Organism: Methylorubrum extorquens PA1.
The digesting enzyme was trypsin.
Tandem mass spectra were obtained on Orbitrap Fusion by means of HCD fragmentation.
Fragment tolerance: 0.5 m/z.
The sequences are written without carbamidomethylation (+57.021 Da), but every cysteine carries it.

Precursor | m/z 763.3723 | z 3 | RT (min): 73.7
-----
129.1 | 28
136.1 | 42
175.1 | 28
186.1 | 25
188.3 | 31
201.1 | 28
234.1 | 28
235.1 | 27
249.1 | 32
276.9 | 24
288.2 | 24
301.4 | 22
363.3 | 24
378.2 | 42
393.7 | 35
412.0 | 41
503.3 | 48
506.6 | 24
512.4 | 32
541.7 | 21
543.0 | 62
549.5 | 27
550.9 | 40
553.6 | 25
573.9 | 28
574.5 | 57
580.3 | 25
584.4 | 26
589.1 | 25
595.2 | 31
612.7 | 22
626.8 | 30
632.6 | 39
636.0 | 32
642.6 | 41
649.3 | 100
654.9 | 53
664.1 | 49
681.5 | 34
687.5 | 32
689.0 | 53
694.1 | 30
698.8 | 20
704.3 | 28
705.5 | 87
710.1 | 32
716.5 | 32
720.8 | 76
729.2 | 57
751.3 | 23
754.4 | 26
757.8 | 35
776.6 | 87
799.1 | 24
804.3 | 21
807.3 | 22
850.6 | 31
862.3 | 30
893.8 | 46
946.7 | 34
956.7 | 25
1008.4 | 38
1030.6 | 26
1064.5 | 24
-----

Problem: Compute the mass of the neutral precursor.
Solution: 2287.095 Da [(m/z − 1.00728) × 3].

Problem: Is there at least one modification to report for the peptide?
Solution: None.

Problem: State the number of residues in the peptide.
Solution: The peptide has 20 residues.

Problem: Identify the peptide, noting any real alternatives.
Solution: VSPPYHDDPVYIEAMAQSIR (confidence 0.99)

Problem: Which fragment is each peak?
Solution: y6 at 705.5, y7 at 776.6, y5 at 574.5, y4 at 503.3, b16++ at 893.8, imm Y at 136.1, b9 at 1008.4, precursor-H2O+++ at 757.8, b6 at 681.5, b11++ at 636.0, b11-H2O++ at 626.8, y1 at 175.1, b4-H2O at 363.3, y2 at 288.2

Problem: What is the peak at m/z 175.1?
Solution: It is y1 at m/z 175.1: the last residue (R), charge 1+.

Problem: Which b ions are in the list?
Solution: b6, b9, b11 and b16.

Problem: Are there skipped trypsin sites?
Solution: No site was missed.